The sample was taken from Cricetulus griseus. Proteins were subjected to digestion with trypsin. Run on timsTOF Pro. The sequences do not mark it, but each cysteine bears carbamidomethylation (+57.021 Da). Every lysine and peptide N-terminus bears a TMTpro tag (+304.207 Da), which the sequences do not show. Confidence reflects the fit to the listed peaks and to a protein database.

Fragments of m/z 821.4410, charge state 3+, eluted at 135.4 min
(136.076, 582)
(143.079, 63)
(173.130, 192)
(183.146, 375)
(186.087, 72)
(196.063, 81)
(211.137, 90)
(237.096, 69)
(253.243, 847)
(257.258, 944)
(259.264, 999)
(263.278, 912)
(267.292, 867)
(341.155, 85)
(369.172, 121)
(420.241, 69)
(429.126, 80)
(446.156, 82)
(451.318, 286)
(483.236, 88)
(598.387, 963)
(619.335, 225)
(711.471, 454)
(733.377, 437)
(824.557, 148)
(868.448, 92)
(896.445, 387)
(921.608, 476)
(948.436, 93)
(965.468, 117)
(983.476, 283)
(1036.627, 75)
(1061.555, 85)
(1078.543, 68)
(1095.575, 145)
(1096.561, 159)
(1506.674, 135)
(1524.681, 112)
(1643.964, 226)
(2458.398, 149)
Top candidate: DQANYSLNTDDPLIFK - 99%
Mods: only the fixed ones; Molecular formula: C98[13C]14H174N22[15N]4O35; Calculated monoisotopic mass: 2461.2986 Da; Explained intensity: 43%; Backbone bonds with an ion: 12 of 15; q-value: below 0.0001; Protein match: Adenosine deaminase (Ada, G3HLR7); Neutral mass: 2461.301 Da; Residues whose order the peaks leave open: Q2-A3, N8-D10
Fragment ions: 451.318 (y_1); 598.387 (y_2); 711.471 (y_3); 824.557 (y_4); 921.608 (y_5); 1036.627 (y_6); 420.241 (b_1); 619.335 (b_3); 733.377 (b_4); 896.445 (b_5); 983.476 (b_6); 1096.561 (b_7); 965.468 (b_6-H2O); 1078.543 (b_7-H2O); 1524.681 (b_11-NH3); 868.448 (a_5); 186.087 (int AN); 136.076 (Imm-Y)